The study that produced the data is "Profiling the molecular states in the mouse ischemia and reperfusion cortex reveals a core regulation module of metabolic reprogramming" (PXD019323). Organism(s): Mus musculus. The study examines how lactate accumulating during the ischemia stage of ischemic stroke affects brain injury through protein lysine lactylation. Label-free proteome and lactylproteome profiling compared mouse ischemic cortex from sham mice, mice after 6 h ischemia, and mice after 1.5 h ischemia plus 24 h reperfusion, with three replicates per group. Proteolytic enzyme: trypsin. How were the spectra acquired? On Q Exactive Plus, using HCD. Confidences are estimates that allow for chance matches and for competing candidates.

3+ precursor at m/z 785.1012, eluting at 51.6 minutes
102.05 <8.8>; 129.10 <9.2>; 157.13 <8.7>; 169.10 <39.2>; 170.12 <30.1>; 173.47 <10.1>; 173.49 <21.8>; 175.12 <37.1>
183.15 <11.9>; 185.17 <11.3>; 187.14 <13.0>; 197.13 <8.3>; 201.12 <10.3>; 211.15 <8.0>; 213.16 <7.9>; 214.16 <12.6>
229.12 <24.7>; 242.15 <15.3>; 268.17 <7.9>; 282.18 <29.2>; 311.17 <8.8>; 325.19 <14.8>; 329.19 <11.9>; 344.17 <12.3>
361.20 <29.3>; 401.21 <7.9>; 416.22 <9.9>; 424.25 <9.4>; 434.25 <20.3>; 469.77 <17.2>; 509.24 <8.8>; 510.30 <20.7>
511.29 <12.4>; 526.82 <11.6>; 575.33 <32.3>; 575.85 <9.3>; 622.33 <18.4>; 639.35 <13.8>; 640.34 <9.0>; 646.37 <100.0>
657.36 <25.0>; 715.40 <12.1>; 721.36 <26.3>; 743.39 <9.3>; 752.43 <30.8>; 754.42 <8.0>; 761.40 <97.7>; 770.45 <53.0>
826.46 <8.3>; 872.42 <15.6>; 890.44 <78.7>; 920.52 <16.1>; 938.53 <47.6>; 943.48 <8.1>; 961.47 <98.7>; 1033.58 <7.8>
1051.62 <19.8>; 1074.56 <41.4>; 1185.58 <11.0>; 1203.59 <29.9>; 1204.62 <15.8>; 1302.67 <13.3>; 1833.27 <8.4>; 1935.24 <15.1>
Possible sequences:
1. QLSQSLLPAIVELAEDAK(+86.04)WR, probability 0.90
Mods: hydroxyisobutyrylation on K18
Formula: C106H173N27O33
Calculated mass: 2352.2689 Da
Precursor mass error: +5.5 ppm
Explained intensity: 72%
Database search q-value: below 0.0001
Marked peaks:
  175.12 y1
  361.20 y2
  575.33 y3
  646.37 y4
  761.40 y5
  890.44 y6
  961.47 y7
  1074.56 y8
  1302.67 y10
  242.15 b2
  329.19 b3
  657.36 b6
  770.45 b7
  938.53 b9
  1051.62 b10
  344.17 y2-17
  743.39 y5-18
  872.42 y6-18
  311.17 b3-18
  639.35 b6-18
  752.43 b7-18
  920.52 b9-18
  214.16 a2
  169.10 int(PA)
  183.15 int(LP-28)
  185.17 int(IV-28)
  201.12 int(LS)
  211.15 int(LP)
  213.16 int(IV)
  229.12 int(VE)
  282.18 int(LPA)
  416.22 int(LSQS)
  510.30 int(PAIVE)
  102.05 imm E